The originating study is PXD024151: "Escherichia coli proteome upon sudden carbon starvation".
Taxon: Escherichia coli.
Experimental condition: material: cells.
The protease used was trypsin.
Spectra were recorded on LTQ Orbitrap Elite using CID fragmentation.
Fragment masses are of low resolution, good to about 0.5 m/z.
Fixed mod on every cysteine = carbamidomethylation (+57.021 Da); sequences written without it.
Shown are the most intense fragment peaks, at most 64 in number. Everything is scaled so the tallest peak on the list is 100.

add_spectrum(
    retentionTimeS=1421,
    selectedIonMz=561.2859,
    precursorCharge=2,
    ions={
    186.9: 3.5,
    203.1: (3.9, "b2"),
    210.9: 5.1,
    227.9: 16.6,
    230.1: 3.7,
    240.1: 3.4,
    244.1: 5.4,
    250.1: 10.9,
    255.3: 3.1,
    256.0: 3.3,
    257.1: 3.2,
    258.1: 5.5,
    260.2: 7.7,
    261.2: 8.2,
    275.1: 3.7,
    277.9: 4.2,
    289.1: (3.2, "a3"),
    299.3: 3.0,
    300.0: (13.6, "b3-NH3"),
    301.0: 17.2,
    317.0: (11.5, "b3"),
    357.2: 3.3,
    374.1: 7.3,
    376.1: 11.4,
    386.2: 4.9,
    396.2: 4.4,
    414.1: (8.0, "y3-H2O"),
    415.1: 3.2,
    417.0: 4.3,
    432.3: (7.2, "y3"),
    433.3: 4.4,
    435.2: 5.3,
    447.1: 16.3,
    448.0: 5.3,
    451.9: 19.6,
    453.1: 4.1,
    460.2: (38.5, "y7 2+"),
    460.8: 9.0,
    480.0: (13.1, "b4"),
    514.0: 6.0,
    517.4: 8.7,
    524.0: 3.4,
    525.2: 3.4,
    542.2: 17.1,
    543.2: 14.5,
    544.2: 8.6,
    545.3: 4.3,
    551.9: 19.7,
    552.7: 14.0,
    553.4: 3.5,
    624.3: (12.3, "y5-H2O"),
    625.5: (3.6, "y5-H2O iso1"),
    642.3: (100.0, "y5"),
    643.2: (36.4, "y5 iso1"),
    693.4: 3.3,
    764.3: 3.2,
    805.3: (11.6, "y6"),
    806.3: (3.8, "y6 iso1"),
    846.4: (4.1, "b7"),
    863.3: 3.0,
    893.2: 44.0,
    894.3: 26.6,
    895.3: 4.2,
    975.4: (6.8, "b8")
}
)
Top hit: SDNYPLREK (very strong)
Mods: none | Calculated mass: 1120.5513 Da | Mass error: +5.3 ppm | Explained intensity: 41% | Cleavages seen: 6 of 8 | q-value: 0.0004 | Observed mass: 1120.557 Da | Order taken from the database: S1-D2, P5-L6